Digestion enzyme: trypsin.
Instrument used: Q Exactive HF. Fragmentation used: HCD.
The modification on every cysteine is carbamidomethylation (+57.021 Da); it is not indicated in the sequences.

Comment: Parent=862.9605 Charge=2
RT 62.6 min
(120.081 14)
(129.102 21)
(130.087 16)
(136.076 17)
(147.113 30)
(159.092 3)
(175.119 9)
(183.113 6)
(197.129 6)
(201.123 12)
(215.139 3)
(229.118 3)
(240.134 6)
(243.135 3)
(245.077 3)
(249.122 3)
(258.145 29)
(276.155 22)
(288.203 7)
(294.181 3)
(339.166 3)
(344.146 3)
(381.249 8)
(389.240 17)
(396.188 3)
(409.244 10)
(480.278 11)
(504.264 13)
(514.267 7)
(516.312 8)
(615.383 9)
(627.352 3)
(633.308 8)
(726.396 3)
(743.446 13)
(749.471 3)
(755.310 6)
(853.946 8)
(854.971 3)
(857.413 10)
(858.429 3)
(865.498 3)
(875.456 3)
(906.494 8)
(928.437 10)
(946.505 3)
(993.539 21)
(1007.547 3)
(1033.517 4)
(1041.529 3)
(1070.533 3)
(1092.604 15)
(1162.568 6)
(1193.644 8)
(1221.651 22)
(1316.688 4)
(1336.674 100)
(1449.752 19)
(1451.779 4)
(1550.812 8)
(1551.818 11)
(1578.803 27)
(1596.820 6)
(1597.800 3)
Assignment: [-17.0265]-QIALALRDEVEDLEK 0.99
Calculated monoisotopic mass: 1723.8992 Da; Mass error: +4.2 ppm; Intensity explained: 70%; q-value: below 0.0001
Fragment matches: 129.102: y1-H2O; 130.087: y1-NH3; 147.113: y1; 197.129: a2; 201.123: int(EV-CO); 215.139: int(LE-CO); 229.118: int(EV); 243.135: int(LE); 245.077: int(DE); 258.145: y2-H2O; 276.155: y2; 344.146: int(DEV); 381.249: a4; 389.240: y3; 409.244: b4; 480.278: b5; 504.264: y4; 633.308: y5; 749.471: b7; 853.946: parent-H2O 2+; 993.539: b9; 1092.604: b10; 1193.644: a11; 1221.651: b11; 1336.674: b12; 1449.752: b13; 1550.812: a14; 1551.818: a14 isotope; 1578.803: b14